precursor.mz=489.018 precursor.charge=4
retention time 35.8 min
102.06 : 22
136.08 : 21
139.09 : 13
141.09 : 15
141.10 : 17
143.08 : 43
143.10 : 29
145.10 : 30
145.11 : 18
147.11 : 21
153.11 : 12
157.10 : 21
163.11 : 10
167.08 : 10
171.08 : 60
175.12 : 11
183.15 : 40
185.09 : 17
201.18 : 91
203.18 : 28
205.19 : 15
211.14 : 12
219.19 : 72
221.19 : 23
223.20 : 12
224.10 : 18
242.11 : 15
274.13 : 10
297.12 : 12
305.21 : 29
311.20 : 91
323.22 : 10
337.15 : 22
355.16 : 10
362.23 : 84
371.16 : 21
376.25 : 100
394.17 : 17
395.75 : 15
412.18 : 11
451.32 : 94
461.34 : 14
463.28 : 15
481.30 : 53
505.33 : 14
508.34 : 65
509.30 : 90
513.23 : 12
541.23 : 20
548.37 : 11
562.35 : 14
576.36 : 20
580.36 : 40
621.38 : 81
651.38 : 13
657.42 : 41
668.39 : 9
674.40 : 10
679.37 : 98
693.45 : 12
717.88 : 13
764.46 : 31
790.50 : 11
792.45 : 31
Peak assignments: 102.06 is Imm-E; 224.10 is int. GPS-H2O; 242.11 is int. GPS; 305.21 is tag ion; 311.20 is y3++; 362.23 is b1; 371.16 is int. PSGE; 412.18 is int. P[+15.9949]GPSG; 451.32 is y1; 481.30 is a2; 508.34 is y2; 509.30 is b2; 541.23 is int. P[+15.9949]GPSGE; 621.38 is y3; 651.38 is a4; 679.37 is b4; 764.46 is a5; 792.45 is b5
Peptide call: [+304.2054]-GFP[+15.9949]GLP[+15.9949]GPSGEP[+15.9949]GK[+304.2054] (confidence 70%)
Observed mass: 1952.043 Da

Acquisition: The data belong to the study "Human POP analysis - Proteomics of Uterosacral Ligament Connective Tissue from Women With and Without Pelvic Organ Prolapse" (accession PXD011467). Sample species: Homo sapiens. Conditions of this sample: material: uterosacral ligament connective tissue. For digestion, trypsin was used. Instrument: Q Exactive.